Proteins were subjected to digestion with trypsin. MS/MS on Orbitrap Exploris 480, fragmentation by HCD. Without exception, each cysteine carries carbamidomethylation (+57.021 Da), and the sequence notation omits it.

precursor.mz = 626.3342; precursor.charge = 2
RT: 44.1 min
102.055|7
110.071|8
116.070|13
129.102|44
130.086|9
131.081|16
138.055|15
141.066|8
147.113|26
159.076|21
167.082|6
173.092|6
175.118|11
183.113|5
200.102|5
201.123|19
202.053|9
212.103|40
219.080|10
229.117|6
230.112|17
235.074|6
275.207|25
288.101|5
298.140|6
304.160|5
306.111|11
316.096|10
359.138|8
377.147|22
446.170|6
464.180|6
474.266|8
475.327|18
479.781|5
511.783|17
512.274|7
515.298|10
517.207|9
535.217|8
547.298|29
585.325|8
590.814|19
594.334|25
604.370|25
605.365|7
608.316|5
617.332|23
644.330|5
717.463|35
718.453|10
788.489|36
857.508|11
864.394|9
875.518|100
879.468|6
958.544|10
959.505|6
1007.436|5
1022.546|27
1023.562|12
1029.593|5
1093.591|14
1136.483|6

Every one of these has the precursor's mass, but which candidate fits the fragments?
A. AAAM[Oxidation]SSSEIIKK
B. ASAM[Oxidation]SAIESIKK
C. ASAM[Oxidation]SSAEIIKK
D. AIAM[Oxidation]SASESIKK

Choose B, ASAM[Oxidation]SAIESIKK.

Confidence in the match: 99%
Assigned peaks:
mz,ion
102.06,immonium E
129.10,y1-H2O
130.09,y1-NH3
131.08,a2
141.07,b2-H2O
147.11,y1
159.08,b2
183.11,SI-H2O internal
201.12,SI internal
212.10,b3-H2O
219.08,AM[Oxidation] internal
230.11,b3
235.07,M[Oxidation]S internal
275.21,y2
288.10,SAM[Oxidation]-H2O internal
306.11,SAM[Oxidation] internal
359.14,b4-H2O
377.15,b4
446.17,b5-H2O
464.18,b5
475.33,y4
479.78,y9-CH4SO++
511.78,y9++
515.30,y10-CH4SO++
517.21,b6-H2O
535.22,b6
547.30,y10++
590.81,y11++
594.33,prec-CH4SO++
604.37,y5
617.33,prec-H2O++
788.49,y7
857.51,y8-H2O
875.52,y8
1022.55,y9
1029.59,y10-CH4SO
1093.59,y10